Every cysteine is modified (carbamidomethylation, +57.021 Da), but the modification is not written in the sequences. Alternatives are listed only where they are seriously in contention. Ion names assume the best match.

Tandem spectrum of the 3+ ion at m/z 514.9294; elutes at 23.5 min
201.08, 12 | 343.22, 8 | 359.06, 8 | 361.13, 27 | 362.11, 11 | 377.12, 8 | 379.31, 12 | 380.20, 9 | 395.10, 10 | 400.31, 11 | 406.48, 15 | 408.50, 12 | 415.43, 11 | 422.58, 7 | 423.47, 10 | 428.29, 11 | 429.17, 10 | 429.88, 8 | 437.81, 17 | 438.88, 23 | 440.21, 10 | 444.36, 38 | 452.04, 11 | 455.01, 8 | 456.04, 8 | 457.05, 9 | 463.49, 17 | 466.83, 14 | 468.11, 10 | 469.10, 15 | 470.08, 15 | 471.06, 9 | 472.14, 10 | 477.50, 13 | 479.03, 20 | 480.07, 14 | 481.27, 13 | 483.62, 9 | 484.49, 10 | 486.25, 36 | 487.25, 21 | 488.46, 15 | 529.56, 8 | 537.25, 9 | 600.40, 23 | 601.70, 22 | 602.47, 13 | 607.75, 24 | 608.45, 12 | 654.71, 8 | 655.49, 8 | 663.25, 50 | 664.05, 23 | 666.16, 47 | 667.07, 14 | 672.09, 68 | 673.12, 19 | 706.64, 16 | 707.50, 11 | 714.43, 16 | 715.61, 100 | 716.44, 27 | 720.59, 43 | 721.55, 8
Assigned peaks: 486.25 (y4+), 600.40 (y5+), 714.43 (y6+), 607.75 (y11++), 672.09 (y12++), 715.61 (y13++), 201.08 (b2+), 415.43 (b8++), 529.56 (b10++)
Best match: LSQKEGDANNPLEK 99%
Mods: none
Chemical formula: C64H107N19O25
Precursor mass error: -1.4 ppm
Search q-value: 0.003
Organism: Trypanosoma cruzi
Neutral mass: 1541.766 Da
Residues the ladder does not order: K4-A8, P11-K14

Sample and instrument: The sample material stems from Trypanosoma cruzi Dm28c. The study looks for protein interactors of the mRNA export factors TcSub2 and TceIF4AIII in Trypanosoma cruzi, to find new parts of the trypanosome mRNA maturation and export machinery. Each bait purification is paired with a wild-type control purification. Sample details: strain: Dm28c; genotype: wild type. The enzyme used for digestion was trypsin. Source instrument: LTQ Orbitrap XL ETD. Fragment m/z values are accurate only to about 0.5.